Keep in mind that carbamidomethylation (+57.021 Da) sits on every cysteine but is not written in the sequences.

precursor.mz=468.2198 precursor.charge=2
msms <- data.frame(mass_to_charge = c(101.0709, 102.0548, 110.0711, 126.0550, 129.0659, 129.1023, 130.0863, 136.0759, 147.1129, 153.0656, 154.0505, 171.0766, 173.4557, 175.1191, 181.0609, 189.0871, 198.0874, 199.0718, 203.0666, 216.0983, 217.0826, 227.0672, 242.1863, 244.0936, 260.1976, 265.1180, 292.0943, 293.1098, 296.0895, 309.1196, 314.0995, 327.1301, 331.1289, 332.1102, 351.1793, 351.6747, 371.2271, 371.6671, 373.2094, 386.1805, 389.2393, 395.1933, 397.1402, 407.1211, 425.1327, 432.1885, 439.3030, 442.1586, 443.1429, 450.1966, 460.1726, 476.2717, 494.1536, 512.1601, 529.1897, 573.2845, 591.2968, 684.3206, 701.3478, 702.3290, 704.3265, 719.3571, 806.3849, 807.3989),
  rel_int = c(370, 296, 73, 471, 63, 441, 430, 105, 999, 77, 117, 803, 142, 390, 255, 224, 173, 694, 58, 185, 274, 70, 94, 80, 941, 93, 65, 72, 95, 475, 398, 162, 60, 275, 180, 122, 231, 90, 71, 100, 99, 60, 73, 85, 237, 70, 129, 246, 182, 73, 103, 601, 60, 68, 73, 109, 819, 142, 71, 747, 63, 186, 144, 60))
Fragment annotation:
147.1129 y1 +K
260.1976 y2 +I
389.2393 y3 +E
476.2717 y4 +S
591.2968 y5 +D
719.3571 y6 +Q
806.3849 y7 +S
217.0826 b2 +ES
460.1726 b4 +QD
129.1023 y1-H2O
130.0863 y1-NH3
242.1863 y2-H2O
371.2271 y3-H2O
573.2845 y5-H2O
701.3478 y6-H2O
702.3290 y6-NH3
351.1793 y6-H2O++
351.6747 y6-NH3++
199.0718 b2-H2O
327.1301 b3-H2O
442.1586 b4-H2O
443.1429 b4-NH3
529.1897 b5-H2O
102.0548 a1
189.0871 a2
198.0874 int SQ-H2O
203.0666 int DS
216.0983 int SQ
244.0936 int QD
314.0995 int DSE-H2O
332.1102 int DSE
101.0709 Q immonium
Candidate peptides:
1. ESQDSEIK (prob. 0.99)
Chemical formula: C37H62N10O18; Theoretical neutral mass: 934.4244 Da; Explained intensity: 68%; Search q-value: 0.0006; Protein: Uncharacterized protein (HMPREF0397_0092, D5RA57); Residues: 220-227; Species: Fusobacterium nucleatum

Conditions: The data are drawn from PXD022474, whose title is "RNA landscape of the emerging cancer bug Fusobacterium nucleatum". The sample was taken from Fusobacterium nucleatum subsp. nucleatum ATCC 23726. The digest was prepared with trypsin. Instrument: Orbitrap Fusion; fragmentation: HCD.